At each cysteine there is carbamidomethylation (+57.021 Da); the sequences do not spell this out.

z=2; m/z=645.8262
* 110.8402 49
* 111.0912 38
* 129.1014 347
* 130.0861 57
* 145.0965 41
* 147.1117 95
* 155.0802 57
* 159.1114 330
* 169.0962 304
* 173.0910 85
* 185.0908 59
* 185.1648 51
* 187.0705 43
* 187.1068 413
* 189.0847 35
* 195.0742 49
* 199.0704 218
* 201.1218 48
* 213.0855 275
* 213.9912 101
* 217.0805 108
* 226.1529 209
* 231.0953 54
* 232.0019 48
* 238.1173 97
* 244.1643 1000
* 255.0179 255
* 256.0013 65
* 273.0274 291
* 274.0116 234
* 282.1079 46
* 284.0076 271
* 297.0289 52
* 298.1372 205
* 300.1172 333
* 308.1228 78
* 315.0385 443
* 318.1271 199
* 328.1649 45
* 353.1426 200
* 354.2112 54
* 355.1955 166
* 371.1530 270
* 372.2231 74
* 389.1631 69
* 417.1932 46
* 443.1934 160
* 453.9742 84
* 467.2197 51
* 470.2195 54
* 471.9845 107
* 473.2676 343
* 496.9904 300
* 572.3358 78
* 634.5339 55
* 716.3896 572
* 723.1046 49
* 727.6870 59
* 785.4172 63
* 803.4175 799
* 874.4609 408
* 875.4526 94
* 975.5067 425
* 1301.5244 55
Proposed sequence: VSETASGSVTQPK
Estimated confidence: confident
Theoretical neutral mass: 1289.6463 Da
Precursor error: -6.6 ppm
Intensity explained: 67%
Backbone bonds with an ion: 10 of 12
Protein match: CD2-associated protein (CD2AP, Q9Y5K6)
Measured neutral mass: 1289.638 Da
Stretches of unproven order: V1-S2, G7-S8
Matched peaks: y2 244.1643, y8 803.4175, y7 716.3896, y10 975.5067, b2 187.1068, y9 874.4609, y1-H2O 129.1014, y4 473.2676, internal-SET-H2O 300.1172, a2 159.1114, b2-H2O 169.0962, internal-ET-H2O 213.0855, internal-SE-H2O 199.0704, y2-H2O 226.1529, b3-H2O 298.1372, internal-SET 318.1271, y3-NH3 355.1955, internal-SE 217.0805, y1 147.1117, internal-TA 173.0910, y5 572.3358, y3 372.2231, internal-SETA 389.1631, y8-H2O 785.4172, internal-TA-H2O 155.0802, y1-NH3 130.0861, b5-H2O 470.2195, y3-H2O 354.2112, internal-ET 231.0953, internal-VT 201.1218, b4 417.1932, internal-TA-CO 145.0965, internal-SE-CO 189.0847

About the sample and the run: In terms of species, the sample is from Homo sapiens. Fragmented by HCD.